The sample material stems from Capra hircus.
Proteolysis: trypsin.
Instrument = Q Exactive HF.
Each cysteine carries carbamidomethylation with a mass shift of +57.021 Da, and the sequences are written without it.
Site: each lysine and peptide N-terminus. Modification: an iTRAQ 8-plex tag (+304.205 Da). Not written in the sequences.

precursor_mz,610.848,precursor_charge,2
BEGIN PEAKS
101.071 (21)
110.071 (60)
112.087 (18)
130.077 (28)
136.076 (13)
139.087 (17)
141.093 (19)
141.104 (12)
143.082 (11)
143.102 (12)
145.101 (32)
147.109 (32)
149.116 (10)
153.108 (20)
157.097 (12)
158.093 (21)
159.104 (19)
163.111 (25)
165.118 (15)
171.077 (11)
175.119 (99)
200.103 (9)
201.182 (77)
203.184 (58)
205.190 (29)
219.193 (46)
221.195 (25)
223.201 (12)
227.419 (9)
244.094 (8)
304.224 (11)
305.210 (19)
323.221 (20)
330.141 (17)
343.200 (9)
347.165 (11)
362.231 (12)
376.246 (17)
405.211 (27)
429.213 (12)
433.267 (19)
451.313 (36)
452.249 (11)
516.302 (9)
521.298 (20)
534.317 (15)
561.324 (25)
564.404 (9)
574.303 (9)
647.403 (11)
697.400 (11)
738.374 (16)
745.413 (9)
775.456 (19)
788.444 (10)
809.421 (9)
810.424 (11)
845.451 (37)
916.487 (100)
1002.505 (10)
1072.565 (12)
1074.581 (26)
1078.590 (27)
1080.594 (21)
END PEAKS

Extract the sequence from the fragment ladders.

Neutral precursor mass: 1219.681 Da, from m/z 610.848 at charge 2+.

y ladder as read from the C-terminus, with water plus a proton (19.018) as the base:
y1 175.119: +156.101 = R
y3 347.165: +172.046 = a gap that could be D + G
y5 574.303: +227.138 = a gap that could be A + R, or L/I + N, or Q + V
y? 845.451: +271.148 = a gap that could be D + R
The gap from the last y ion to the whole peptide (MH+) is 375.24, which corresponds to A with the terminal +304.21

For the b series, read from the N-terminus and start from a proton (1.007):
b1 376.246: +375.239 = A with the terminal +304.21
b2 433.267: +57.021 = G
b3 534.317: +101.050 = T
b4 647.403: +113.086 = L/I
b5 775.456: +128.053 = Q

From b 775.456, y 347.165 and the neutral mass: 99.07 = V

That gives AGTLQV[172.046]R; these steps do not settle the rest. Read L as L or I.

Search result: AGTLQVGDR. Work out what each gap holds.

GD accounts for the 172.046 gap (calc. 172.048).
The whole peptide comes to 1219.683 Da, against 1219.681 measured.

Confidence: firm
Interpreted peaks: 101.071 [Q immonium], 112.087 [R-NH3 immonium], 158.093 [y1-NH3], 175.119 [y1], 305.210 [cleaved tag], 330.141 [y3-NH3], 347.165 [y3], 376.246 [b1], 429.213 [y4-NH3], 433.267 [b2], 516.302 [b3-H2O], 534.317 [b3], 574.303 [y5], 647.403 [b4], 775.456 [b5], 845.451 [y8]